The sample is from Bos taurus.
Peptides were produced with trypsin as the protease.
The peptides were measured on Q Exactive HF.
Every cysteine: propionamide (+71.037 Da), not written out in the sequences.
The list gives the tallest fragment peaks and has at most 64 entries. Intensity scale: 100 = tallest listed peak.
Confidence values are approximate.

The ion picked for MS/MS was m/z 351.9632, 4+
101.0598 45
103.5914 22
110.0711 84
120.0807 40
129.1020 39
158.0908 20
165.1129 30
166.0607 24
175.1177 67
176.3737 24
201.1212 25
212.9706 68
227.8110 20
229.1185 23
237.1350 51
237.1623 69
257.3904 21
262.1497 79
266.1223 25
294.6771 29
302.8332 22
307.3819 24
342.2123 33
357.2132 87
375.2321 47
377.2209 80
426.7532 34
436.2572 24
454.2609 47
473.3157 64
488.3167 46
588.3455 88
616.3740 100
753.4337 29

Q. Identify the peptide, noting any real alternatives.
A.
* KDIPVVHQLLSR - high

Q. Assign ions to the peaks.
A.
- immonium H, 110.07
- y1-NH3, 158.09
- y1, 175.12
- internal LS, 201.12
- internal DI, 229.12
- internal VH, 237.14
- y2, 262.15
- internal HQ, 266.12
- b3, 357.21
- y3, 375.23
- y6^2+, 377.22
- y7^2+, 426.75
- b4-H2O, 436.26
- b4, 454.26
- y4, 488.32
- y5, 616.37
- y6, 753.43

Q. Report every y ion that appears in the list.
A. y1, y2, y3, y4, y5, y6 and y7.

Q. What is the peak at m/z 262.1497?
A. m/z 262.1497 = y2; the last 2 residues (SR), charge 1+.

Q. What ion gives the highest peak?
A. m/z 616.3740 corresponds to y5, i.e. the last 5 residues (QLLSR), charge 1+.

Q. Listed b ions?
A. b3 and b4.